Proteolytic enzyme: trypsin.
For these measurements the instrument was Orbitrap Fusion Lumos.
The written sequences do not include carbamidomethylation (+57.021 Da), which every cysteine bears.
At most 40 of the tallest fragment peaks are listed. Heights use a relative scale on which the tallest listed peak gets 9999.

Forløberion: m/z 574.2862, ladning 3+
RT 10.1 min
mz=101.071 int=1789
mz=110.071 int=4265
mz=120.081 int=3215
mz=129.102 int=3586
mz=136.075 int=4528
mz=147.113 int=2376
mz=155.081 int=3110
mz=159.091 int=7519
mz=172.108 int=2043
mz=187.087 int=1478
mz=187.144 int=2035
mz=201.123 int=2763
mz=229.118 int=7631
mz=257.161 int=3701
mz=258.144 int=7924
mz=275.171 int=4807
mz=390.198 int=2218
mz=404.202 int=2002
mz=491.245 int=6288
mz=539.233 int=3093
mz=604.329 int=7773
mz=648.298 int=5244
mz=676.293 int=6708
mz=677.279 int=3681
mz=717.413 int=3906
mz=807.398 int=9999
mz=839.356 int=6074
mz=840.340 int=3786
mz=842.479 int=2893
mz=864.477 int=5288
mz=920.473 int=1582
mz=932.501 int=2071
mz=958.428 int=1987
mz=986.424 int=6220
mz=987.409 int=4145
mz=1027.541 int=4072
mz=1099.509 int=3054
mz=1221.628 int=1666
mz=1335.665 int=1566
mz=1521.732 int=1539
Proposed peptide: QAWNGHYFILTDQK
Confidence in the match: confident
Modified residues: none
Elemental formula: C80H113N21O22
Precursor error: -0.1 ppm
Intensity explained: 74%
Bond coverage: 11 of 13
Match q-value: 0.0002
Neutral mass: 1719.837 Da
Fragment assignments:
- y2-NH3, 258.144
- y5, 604.329
- Imm-W, 159.091
- b6-H2O, 676.293
- y4, 491.245
- b8-H2O, 986.424
- b7-H2O, 839.356
- y7, 864.477
- y2, 275.171
- Imm-Y, 136.075
- Imm-H, 110.071
- b8-NH3, 987.409
- y8, 1027.541
- y6, 717.413
- b7-NH3, 840.340
- y2-H2O, 257.161
- b6-NH3, 677.279
- y1-H2O, 129.102
- Imm-F, 120.081
- b5-H2O, 539.233
- b9-H2O, 1099.509
- y1, 147.113
- y3, 390.198
- a2, 172.108
- a1, 101.071
- y10, 1221.628
- y11, 1335.665
- y12, 1521.732
- y3-NH3 2+, 187.087